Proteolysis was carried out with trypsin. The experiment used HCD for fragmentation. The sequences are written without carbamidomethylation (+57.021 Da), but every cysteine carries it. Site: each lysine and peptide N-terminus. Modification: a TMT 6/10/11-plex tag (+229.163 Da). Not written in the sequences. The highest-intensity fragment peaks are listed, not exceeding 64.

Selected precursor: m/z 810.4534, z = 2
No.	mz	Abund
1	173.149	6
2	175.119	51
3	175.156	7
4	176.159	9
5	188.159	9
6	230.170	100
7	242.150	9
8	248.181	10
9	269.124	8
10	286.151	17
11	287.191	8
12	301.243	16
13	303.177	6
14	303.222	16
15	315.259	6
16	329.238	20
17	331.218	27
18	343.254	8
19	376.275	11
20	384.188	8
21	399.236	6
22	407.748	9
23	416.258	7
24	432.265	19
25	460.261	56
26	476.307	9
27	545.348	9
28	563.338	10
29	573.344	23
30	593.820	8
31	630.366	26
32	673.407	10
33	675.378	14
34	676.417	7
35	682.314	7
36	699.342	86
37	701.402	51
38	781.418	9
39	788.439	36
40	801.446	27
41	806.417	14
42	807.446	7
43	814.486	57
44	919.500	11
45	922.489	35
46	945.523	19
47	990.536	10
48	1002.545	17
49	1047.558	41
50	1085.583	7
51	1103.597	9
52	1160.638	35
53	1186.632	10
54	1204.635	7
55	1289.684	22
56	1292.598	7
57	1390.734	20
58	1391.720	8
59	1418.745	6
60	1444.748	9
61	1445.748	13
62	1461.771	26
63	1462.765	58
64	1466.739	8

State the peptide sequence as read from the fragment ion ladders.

The precursor has m/z 810.4534 and charge 2+, which gives a neutral mass of 1618.892 Da.

Reading from the C-terminal end, the y series starts at water plus a proton (19.018):
y1 175.119: +156.101 = R
y2 303.177: +128.058 = Q
y3 416.258: +113.081 = L/I
y ion 675.378: +259.120 = a gap of unknown composition
y ion 806.417: +131.039 = M
y ion 919.500: +113.083 = L/I
y ion 990.536: +71.036 = A
y ion 1047.558: +57.022 = G
y ion 1160.638: +113.080 = L/I
y ion 1289.684: +129.046 = E
Step from the last y ion to MH+: 330.22 = T with the terminal +229.16

b series | from N-terminus | start H+ (1.007):
b1 331.218: +330.211 = T with the terminal +229.16
b2 460.261: +129.043 = E
b3 573.344: +113.083 = L/I
b4 630.366: +57.022 = G
b5 701.402: +71.036 = A
b6 814.486: +113.084 = L/I
b7 945.523: +131.037 = M
b8 1002.545: +57.022 = G
b9 1103.597: +101.052 = T
b10 1204.635: +101.038 = T
Last b ion to whole peptide (MH+, less water): 397.25 = a gap of unknown composition

TELGALMGTTLQR matches; calculated mass 1618.892 Da. The steps do not tell L from I, so the letters chosen there are not shown by the ladders.

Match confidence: 0.99
Peak annotations: 230.170 -> intact tag; 814.486 -> b6; 460.261 -> b2; 701.402 -> b5; 175.119 -> y1; 1047.558 -> y10; 1160.638 -> y11; 331.218 -> b1; 801.446 -> prec-H2O++; 630.366 -> b4; 573.344 -> b3; 1289.684 -> y12; 432.265 -> a2; 945.523 -> b7; 286.151 -> y2-NH3; 1002.545 -> b8; 303.222 -> a1; 675.378 -> y6; 806.417 -> y7; 919.500 -> y8; 990.536 -> y9; 1186.632 -> b10-H2O; 673.407 -> a5; 545.348 -> a3; 1103.597 -> b9; 242.150 -> internal LQ; 1085.583 -> b9-H2O; 416.258 -> y3; 1204.635 -> b10; 399.236 -> y3-NH3; 303.177 -> y2
Probable co-eluting peptide: VFSLMDPNSPER (2+, m/z 810.92): 476.307 -> b2; 563.338 -> b3; 676.417 -> b4; 699.342 -> y6; 922.489 -> b6; 1292.598 -> y11